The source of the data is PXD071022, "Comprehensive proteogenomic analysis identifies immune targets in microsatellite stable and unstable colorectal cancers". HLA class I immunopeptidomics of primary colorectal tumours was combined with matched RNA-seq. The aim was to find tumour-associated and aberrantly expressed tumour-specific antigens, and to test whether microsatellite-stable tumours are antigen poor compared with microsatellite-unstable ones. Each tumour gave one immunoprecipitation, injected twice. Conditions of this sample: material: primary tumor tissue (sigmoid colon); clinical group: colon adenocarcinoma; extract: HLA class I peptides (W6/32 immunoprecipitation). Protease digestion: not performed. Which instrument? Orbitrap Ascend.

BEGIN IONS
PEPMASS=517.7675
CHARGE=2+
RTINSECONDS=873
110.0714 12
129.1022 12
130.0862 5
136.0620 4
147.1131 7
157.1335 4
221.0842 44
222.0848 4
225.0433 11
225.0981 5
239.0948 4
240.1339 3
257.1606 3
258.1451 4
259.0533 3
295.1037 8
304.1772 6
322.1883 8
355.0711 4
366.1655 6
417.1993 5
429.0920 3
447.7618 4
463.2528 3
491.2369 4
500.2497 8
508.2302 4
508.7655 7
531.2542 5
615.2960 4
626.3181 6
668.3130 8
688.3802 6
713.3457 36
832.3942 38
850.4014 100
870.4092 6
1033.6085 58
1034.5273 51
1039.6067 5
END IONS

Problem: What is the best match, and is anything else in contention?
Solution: ALHSYSTQK, 99%

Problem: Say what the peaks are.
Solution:
mz,ion
110.07,Imm-H
129.10,y1-H2O
130.09,y1-NH3
147.11,y1
157.13,a2
225.10,internal-HS
257.16,y2-H2O
258.15,y2-NH3
304.18,b3-H2O
322.19,b3
417.20,y7-NH3 2+
463.25,y4
508.77,p-H2O 2+
626.32,y5
713.35,y6
832.39,y7-H2O
850.40,y7
870.41,b8-H2O
1034.53,p